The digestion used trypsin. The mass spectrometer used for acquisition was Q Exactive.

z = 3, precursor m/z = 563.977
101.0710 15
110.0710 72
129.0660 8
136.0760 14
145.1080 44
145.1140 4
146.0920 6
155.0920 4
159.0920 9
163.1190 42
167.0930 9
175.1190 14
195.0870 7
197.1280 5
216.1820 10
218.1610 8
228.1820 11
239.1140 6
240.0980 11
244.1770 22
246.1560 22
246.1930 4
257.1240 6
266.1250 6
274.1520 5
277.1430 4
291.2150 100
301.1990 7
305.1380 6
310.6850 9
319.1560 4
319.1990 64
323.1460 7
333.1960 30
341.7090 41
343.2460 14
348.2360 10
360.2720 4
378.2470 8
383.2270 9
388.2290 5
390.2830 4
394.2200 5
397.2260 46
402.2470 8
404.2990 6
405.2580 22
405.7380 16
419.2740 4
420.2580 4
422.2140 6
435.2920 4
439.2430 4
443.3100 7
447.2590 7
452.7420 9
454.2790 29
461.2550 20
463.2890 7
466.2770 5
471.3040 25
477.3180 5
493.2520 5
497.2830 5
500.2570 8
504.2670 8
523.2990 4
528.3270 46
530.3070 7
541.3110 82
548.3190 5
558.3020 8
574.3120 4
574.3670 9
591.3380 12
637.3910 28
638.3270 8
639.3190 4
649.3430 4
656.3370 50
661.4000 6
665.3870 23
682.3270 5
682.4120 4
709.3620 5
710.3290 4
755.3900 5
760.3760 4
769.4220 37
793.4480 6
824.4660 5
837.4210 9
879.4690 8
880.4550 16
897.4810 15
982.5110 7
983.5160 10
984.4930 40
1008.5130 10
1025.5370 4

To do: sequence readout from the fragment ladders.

In neutral form, the 3+ precursor at m/z 563.977 has a mass of 1688.909 Da.

The y ladder begins at 19.018 (water plus a proton) and is read from the C-terminus:
y1 291.2150: +272.1972 = K(+144.10)
y2 454.2790: +163.0640 = Y
y3 541.3110: +87.0320 = S
y4 656.3370: +115.0260 = D
y5 769.4220: +113.0850 = L/I
y6 897.4810: +128.0590 = Q
y7 1025.5370: +128.0560 = Q
From the end of the y ladder to the whole peptide (MH+): 664.38 = a gap, not read here

b ladder as read from the N-terminus, with a proton (1.007) as the base:
b1 244.1770: +243.1697 = V with the terminal +144.10
b2 343.2460: +99.0690 = V
b3 471.3040: +128.0580 = Q
b4 528.3270: +57.0230 = G
b5 665.3870: +137.0600 = H
b6 793.4480: +128.0610 = Q

The matched sequence, (+144.10)-VVQGHQQLDSYK(+144.10), has a theoretical mass of 1688.909 Da. Telling L from I takes more than these masses.

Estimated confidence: 99%
Marked peaks: 101.0710 (imm. Q); 110.0710 (imm. H); 136.0760 (imm. Y); 145.1080 (cleaved tag); 167.0930 (GH-CO internal); 195.0870 (GH internal); 216.1820 (a1); 244.1770 (b1); 257.1240 (QQ internal); 266.1250 (HQ internal); 291.2150 (y1); 323.1460 (QGH internal); 333.1960 (b5 2+); 343.2460 (b2); 397.2260 (b6 2+); 422.2140 (VQGH internal); 443.3100 (a3); 452.7420 (b7-NH3 2+); 454.2790 (y2); 461.2550 (b7 2+); 471.3040 (b3); 504.2670 (y7-H2O 2+); 523.2990 (y3-H2O); 528.3270 (b4); 541.3110 (y3); 558.3020 (p-NH3 3+); 637.3910 (a5); 638.3270 (y4-H2O); 656.3370 (y4); 665.3870 (b5); 769.4220 (y5); 793.4480 (b6); 879.4690 (y6-H2O); 880.4550 (y6-NH3); 897.4810 (y6); 1008.5130 (y7-NH3); 1025.5370 (y7)